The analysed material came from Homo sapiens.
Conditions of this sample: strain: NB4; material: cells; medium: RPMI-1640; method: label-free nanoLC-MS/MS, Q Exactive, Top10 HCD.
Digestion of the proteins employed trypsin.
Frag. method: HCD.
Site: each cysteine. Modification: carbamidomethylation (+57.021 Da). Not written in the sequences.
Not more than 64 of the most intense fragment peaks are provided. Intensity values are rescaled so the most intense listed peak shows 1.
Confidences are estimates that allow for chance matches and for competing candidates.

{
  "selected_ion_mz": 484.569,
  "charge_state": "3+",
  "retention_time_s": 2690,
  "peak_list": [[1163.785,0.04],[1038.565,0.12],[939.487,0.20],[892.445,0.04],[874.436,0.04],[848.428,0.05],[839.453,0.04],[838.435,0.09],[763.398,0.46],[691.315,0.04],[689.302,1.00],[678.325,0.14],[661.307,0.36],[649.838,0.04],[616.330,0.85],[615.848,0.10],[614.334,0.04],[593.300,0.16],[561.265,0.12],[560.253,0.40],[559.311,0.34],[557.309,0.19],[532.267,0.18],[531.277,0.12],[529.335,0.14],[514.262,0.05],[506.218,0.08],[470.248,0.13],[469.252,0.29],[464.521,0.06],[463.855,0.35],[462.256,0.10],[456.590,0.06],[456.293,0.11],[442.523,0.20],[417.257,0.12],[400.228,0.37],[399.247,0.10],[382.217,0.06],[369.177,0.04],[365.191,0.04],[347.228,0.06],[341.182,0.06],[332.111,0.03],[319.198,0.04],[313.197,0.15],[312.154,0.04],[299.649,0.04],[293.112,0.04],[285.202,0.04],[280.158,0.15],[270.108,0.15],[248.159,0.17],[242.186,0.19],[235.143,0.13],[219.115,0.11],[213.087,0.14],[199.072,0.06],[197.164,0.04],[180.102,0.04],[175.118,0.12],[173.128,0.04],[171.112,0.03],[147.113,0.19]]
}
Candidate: RGVSCQ[Deamidated]FGPDVTK 0.99
Chemical formula: C61H98N18O21S; Theoretical neutral mass: 1450.6875 Da; Explained intensity: 56%; Backbone bonds with an ion: 10 of 12; Measured neutral mass: 1450.685 Da
Assigned peaks:
147.11  y1
248.16  y2
347.23  y3
462.26  y4
559.31  y5
280.16  y5(2+)
616.33  y6
763.40  y7
892.45  y8
313.20  b3
400.23  b4
560.25  b5
689.30  b6
874.44  y8-H2O
382.22  b4-H2O
285.20  a3
532.27  a5
661.31  a6
213.09  int(PD)
270.11  int(GPD)
312.15  int(PDV)
369.18  int(GPDV)